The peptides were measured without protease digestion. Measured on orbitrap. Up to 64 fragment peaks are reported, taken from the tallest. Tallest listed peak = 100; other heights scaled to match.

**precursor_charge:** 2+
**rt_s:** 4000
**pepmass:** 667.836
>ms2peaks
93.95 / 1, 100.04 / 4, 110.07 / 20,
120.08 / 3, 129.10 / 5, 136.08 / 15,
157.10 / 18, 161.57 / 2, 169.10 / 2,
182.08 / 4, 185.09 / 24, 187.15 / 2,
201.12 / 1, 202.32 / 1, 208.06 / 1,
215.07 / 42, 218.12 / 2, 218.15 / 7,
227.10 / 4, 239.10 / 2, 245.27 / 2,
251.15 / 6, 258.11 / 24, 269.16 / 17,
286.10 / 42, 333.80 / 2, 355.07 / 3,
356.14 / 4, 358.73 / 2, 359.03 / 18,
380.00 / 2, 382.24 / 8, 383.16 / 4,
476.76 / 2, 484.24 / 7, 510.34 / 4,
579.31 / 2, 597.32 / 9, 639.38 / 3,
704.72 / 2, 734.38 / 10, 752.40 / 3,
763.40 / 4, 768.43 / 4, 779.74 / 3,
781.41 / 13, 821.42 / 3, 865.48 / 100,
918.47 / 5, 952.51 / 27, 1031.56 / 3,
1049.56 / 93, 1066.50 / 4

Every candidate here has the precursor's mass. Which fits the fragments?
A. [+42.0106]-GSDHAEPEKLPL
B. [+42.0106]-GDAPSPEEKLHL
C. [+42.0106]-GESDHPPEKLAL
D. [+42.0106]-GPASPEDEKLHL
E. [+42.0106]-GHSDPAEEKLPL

It is B, [+42.0106]-GDAPSPEEKLHL. Matching the b and y ions to the spectrum gives 1 for A, 14 for B, 1 for C, 6 for D and 1 for E.

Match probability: 0.99
Annotation:
269.16	y2 +HL
382.24	y3 +L
510.34	y4 +K
639.38	y5 +E
768.43	y6 +E
865.48	y7 +P
952.51	y8 +S
476.76	y8^2+
1049.56	y9 +P
100.04	b1 +[+42.0106]-G
215.07	b2 +D
286.10	b3 +A
383.16	b4 +P
1066.50	b10
251.15	y2-H2O
1031.56	y9-H2O
258.11	a3
157.10	internal PS-CO
169.10	internal AP
185.09	internal PS
227.10	internal PE
356.14	internal PEE
484.24	internal PEEK
597.32	internal PEEKL
734.38	internal PEEKLH
110.07	imm(H)